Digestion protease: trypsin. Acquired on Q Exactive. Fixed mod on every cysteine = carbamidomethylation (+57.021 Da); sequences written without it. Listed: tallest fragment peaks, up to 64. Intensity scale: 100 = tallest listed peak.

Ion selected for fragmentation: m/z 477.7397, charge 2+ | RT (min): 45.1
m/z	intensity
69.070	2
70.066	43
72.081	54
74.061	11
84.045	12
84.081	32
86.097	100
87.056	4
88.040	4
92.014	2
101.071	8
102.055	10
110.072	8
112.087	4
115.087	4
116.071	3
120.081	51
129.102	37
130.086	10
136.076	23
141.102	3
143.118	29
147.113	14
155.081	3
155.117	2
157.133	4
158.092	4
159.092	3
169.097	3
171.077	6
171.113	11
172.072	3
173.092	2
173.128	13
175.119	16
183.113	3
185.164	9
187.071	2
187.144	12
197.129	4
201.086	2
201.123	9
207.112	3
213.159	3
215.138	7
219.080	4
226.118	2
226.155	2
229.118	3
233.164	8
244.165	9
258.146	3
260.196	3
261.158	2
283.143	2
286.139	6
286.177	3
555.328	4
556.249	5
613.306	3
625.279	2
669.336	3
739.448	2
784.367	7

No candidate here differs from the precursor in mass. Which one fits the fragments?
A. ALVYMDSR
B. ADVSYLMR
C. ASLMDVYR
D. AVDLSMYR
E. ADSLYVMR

Candidate D. Matching the b and y ions to the spectrum gives 1 for A, 4 for B, 1 for C, 6 for D and 2 for E.

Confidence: very likely, 95%
Matched peaks:
- imm(V), 72.081
- imm(L/I), 86.097
- imm(D), 88.040
- imm(R-NH3), 112.087
- imm(Y), 136.076
- a2, 143.118
- y1-NH3, 158.092
- b2, 171.113
- y1, 175.119
- a3, 258.146
- b3, 286.139
- y4, 556.249
- y5, 669.336
- y6, 784.367